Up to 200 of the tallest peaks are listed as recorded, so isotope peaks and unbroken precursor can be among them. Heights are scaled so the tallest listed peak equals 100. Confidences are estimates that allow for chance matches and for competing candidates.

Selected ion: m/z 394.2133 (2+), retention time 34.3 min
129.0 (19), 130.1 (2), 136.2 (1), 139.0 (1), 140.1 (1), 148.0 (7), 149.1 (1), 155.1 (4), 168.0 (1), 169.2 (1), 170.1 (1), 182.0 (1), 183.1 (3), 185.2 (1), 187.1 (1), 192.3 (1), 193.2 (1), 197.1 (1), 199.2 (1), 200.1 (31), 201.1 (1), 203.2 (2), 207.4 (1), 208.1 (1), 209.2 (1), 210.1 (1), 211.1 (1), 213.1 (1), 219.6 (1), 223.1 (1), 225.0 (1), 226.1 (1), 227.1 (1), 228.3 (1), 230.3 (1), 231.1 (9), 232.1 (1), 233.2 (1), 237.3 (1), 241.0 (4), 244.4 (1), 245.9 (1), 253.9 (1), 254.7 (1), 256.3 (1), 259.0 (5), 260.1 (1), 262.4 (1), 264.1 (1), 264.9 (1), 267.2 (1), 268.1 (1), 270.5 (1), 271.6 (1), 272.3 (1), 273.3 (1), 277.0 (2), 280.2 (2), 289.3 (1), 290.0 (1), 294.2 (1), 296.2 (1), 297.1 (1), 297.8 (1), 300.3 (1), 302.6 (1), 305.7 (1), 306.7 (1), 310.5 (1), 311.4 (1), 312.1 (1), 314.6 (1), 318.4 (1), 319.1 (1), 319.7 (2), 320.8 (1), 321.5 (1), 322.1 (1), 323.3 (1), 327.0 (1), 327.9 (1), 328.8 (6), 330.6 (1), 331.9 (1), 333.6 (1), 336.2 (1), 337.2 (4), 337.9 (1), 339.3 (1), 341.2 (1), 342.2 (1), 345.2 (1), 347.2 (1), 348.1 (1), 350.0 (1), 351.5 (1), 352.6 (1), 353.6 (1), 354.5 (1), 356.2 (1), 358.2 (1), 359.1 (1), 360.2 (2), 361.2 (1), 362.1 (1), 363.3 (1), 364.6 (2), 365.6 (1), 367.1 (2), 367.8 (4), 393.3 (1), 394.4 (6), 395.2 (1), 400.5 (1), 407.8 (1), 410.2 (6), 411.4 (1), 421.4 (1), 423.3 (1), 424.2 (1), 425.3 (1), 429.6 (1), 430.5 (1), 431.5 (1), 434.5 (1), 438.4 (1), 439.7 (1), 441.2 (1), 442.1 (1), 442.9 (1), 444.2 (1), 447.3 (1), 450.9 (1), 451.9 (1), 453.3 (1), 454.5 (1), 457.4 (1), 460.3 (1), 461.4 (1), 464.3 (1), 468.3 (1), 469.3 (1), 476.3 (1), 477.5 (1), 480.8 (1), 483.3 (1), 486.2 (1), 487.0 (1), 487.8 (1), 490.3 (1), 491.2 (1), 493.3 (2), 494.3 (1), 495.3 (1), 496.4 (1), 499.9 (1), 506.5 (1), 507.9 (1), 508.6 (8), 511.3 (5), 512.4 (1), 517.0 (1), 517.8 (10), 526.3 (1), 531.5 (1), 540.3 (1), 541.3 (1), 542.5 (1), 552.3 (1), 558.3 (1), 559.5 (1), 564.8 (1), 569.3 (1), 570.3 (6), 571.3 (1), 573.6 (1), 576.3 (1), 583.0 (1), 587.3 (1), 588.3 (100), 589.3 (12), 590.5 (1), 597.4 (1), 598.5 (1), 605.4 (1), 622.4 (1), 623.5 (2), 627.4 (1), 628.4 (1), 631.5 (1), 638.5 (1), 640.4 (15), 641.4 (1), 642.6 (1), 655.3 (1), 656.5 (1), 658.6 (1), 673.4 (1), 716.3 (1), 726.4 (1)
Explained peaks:
148.0	y1 +E
588.3	y5
200.1	b2 +AK
410.2	b4 +PI
511.3	b5 +T
640.4	b6 +E
259.0	y2-H2O
360.2	y3-H2O
570.3	y5-H2O
183.1	b2-NH3
361.2	y3-H2O 13C
411.4	b4 13C
512.4	b5 13C
571.3	y5-H2O 13C
589.3	y5 13C
641.4	b6 13C
Peptide call: AKPITEE (almost certain)
Mass error: -0.4 ppm | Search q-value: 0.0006 | Protein match: Large ribosomal subunit protein eL13 (rpl13, O74175) | Observed mass: 786.412 Da

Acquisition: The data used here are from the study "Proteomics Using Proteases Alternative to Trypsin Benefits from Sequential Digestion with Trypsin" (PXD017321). Sample origin: Schizosaccharomyces pombe OY26. Recorded for this sample: strain: oy26; material: whole cell lysate; extract: in-gel digest with GluC. Digestion: Glu-C. Spectra were recorded on LTQ Orbitrap Elite using CID fragmentation. Fragment masses are of low resolution, good to about 0.5 m/z.